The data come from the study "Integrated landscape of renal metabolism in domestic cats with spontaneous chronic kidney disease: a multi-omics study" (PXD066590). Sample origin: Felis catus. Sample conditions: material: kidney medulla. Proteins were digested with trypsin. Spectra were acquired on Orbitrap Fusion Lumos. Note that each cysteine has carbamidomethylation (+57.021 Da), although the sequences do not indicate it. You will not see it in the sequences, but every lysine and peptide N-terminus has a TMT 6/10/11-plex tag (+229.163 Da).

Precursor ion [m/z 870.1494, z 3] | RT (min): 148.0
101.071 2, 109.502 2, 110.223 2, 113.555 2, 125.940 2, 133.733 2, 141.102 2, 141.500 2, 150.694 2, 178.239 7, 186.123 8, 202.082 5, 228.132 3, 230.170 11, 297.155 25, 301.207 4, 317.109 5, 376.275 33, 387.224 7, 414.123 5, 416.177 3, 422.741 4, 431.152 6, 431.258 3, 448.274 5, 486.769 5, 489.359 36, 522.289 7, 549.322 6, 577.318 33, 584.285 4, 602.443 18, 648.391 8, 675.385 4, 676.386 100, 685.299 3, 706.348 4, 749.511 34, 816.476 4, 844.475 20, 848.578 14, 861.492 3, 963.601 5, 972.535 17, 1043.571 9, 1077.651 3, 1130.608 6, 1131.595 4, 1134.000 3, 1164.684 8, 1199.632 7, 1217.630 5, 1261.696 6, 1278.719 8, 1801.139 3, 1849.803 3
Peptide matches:
1. AFEVPAQASSLNSNDVFILK: 99%
PTMs: only the fixed ones | Calculated monoisotopic mass: 2607.4314 Da | Intensity explained: 83% | Cleavages seen: 18 of 19 | Species: Felis catus | Order taken from the database: P5-A6
Peak labels: 376.275 is y1; 489.359 is y2; 602.443 is y3; 749.511 is y4; 848.578 is y5; 963.601 is y6; 1077.651 is y7; 1164.684 is y8; 1278.719 is y9; 301.207 is b1; 448.274 is b2; 577.318 is b3; 676.386 is b4; 844.475 is b6; 972.535 is b7; 1043.571 is b8; 1130.608 is b9; 1217.630 is b10; 1261.696 is y9-NH3; 1199.632 is b10-H2O; 549.322 is a3; 648.391 is a4; 816.476 is a6; 202.082 is int. NS; 228.132 is int. LN; 297.155 is int. PAQ; 317.109 is int. SND; 416.177 is int. SNDV; 431.152 is int. NSND; 101.071 is immonium Q; 230.170 is tag ion